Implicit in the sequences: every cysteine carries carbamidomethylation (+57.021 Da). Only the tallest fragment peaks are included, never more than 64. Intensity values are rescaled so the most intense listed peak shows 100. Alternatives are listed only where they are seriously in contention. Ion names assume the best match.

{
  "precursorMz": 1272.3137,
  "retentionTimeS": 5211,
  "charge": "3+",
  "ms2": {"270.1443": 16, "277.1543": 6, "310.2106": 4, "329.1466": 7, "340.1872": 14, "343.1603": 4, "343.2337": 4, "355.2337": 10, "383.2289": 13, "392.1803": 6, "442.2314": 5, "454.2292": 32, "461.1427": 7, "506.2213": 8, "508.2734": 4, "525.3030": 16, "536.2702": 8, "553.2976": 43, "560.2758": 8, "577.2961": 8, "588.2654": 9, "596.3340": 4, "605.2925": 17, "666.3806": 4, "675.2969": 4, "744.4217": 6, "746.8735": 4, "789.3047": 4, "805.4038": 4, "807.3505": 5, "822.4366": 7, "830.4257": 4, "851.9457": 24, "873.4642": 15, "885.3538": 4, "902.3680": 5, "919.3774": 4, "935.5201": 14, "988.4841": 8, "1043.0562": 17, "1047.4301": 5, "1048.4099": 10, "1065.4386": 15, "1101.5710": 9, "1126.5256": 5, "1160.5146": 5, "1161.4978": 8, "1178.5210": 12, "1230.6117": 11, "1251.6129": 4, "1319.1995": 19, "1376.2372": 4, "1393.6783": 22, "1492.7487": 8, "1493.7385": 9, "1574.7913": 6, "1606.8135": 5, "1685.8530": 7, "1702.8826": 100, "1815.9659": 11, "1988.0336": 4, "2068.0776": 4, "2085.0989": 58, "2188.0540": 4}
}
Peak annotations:
mz,ion
343.2337,y3 +PVK
744.4217,y6 +NMR
873.4642,y7 +E
988.4841,y8 +D
1101.5710,y9 +L
1230.6117,y10 +E
1393.6783,y11 +Y
1492.7487,y12 +V
746.8735,y12++
1702.8826,y14 +PL
851.9457,y14++
1815.9659,y15 +I
1988.0336,y17 +TA
2085.0989,y18 +P
1043.0562,y18++
1319.1995,y23++
277.1543,b2 +YL
392.1803,b3 +D
506.2213,b4 +N
605.2925,b5 +V
807.3505,b7 +SD
1065.4386,b9 +EE
1178.5210,b10 +I
1685.8530,y14-NH3
2068.0776,y18-NH3
588.2654,b5-NH3
675.2969,b6-NH3
1047.4301,b9-H2O
1048.4099,b9-NH3
1160.5146,b10-H2O
1161.4978,b10-NH3
577.2961,a5
270.1443,internal-PTA
310.2106,internal-PLV
329.1466,internal-DNV
340.1872,internal-EIP
343.1603,internal-LDN
383.2289,internal-PTAI
442.2314,internal-LDNV
454.2292,internal-PELN
553.2976,internal-PELNV
Best match: YLDNVSDEEIPELNVPTAIPLVYELDENMRPVK
Probability correct: 99%
Modifications: none; Theoretical neutral mass: 3813.9023 Da; Mass error: +4.5 ppm; Bonds covered: 19 of 32; Organism: Dreissena polymorpha; Measured neutral mass: 3813.919 Da

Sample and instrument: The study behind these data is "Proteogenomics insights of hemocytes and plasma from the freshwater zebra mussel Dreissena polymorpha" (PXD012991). Species: Dreissena polymorpha. Digested with trypsin. Measured on Q Exactive.